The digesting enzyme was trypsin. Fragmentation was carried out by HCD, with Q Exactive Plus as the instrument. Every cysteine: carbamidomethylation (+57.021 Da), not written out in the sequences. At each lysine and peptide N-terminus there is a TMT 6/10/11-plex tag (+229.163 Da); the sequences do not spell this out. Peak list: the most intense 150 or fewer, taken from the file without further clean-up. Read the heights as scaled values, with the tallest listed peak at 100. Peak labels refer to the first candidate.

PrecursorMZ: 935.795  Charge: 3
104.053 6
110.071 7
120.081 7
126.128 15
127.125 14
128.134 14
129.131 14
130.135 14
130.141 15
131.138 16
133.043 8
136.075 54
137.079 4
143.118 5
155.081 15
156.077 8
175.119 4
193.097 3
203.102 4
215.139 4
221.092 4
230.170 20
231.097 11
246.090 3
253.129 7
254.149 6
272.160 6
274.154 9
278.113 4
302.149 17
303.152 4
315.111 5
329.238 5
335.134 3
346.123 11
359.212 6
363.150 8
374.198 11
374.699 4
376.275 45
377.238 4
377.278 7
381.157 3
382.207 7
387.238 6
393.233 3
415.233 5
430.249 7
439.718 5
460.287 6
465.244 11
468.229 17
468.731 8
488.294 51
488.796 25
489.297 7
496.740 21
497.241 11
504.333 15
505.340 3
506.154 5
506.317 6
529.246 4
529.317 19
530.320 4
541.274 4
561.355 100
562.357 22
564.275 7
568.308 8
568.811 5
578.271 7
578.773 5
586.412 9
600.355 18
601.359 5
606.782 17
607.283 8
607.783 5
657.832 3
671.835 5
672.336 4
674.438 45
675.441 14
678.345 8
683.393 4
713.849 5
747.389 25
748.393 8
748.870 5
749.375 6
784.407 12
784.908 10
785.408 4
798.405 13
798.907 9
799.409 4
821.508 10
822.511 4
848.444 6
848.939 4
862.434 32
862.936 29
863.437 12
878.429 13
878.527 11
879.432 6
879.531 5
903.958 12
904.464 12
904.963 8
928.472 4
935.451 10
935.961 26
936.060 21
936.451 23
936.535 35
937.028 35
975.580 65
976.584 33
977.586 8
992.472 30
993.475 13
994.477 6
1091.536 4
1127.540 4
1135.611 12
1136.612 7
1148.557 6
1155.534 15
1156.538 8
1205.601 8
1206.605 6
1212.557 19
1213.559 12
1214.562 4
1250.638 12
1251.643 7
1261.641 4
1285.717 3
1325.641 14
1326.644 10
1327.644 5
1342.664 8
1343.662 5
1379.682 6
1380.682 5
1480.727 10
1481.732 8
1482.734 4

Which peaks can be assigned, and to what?
y1 (376.275), y2 (504.333), y3 (561.355), y4 (674.438), y5 (821.508), y6 (878.527), y7 (975.580), y7^2 (488.294), y8 (1135.611), y8^2 (568.308), y9 (1250.638), y10 (1379.682), y11 (1480.727), b1 (359.212), b2 (430.249), b3 (529.317), b4 (600.355), b5 (747.389), b6 (878.429), b8 (992.472), b9 (1155.534), b10 (1212.557), b11 (1325.641), b5-CH4SO (683.393), b8-CH4SO (928.472), b9-CH4SO (1091.536), b10-CH4SO (1148.557), b11-CH4SO (1261.641), a9 (1127.540), int PG (155.081), int GY-CO (193.097), int TE-CO (203.102), int IT (215.139), int GY (221.092), int TE (231.097), int MGG (246.090), int GIT-H2O (254.149), int GIT (272.160), int GGY (278.113), int PGF (302.149), int CPG (315.111), int GGYG (335.134), int TED (346.123), int PGFL (415.233), int TEDC (506.154), Imm-M (104.053), Imm-F (120.081), Imm-C(cam) (133.043), Imm-Y (136.075), cleaved tag (230.170), tag reporter (126.128), tag reporter (127.125), tag reporter (128.134), tag reporter (129.131), tag reporter (130.135), tag reporter (130.141), tag reporter (131.138), Imm-Y 13C (137.079), int PGF 13C (303.152), y1 13C (377.278), y7^2 13C (488.796), y7^2 13C2 (489.297), y2 13C (505.340), b3 13C (530.320), y3 13C (562.357), y8^2 13C (568.811), b4 13C (601.359), y4 13C (675.441), b5 13C (748.393), y5 13C (822.511), b6 13C (879.432), y6 13C (879.531), y7 13C (976.584), y7 13C2 (977.586), b8 13C (993.475), b8 13C2 (994.477), y8 13C (1136.612), b9 13C (1156.538), b10 13C (1213.559), b10 13C2 (1214.562), y9 13C (1251.643), b11 13C (1326.644), b11 13C2 (1327.644), y10 13C (1380.682), y11 13C (1481.732), y11 13C2 (1482.734)

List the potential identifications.
- EAVAM(+15.99)MGGYGITEDCPGFLGQK (prob. 0.99)

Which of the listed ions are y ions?
y1, y2, y3, y4, y5, y6, y7, y8, y9, y10 and y11.

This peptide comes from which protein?
Acyl-CoA dehydrogenase (E8L03_08910, A0ABX6NEM8), residues 455 to 476 (other genes whose proteins hold it: 1).

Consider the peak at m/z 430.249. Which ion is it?
The peak at m/z 430.249 is assigned to b2, which represents the first 2 residues (EA), charge 1+.